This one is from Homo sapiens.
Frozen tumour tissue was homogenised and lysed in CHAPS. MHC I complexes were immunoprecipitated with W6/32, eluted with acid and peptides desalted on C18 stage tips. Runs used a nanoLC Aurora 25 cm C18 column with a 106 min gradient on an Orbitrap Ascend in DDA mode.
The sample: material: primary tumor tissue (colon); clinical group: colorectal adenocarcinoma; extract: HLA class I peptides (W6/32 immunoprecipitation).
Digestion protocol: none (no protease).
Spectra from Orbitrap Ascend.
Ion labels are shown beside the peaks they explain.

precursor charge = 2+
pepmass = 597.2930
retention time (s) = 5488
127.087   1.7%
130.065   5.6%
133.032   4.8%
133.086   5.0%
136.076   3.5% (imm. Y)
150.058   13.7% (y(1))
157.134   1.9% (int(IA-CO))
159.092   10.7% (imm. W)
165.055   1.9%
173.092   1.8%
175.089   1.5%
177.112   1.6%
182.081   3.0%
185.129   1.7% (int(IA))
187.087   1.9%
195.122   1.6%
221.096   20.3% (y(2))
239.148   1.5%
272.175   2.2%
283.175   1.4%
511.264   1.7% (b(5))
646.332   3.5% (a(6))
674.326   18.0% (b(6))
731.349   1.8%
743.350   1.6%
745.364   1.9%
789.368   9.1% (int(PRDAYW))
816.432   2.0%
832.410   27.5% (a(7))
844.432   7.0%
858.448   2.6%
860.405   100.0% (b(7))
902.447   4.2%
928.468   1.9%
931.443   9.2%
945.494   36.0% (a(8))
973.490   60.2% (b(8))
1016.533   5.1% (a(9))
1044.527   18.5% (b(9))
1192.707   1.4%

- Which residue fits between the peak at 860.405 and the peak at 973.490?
  Taking the difference yields 113.085, in agreement with leucine or isoleucine (L/I), residue mass 113.084.

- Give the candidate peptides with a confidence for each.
  APRDAYWIAM
Chance of being right: 99%

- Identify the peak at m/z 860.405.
  At m/z 860.405 the ion is b(7), which denotes the first 7 residues (APRDAYW), charge 1+.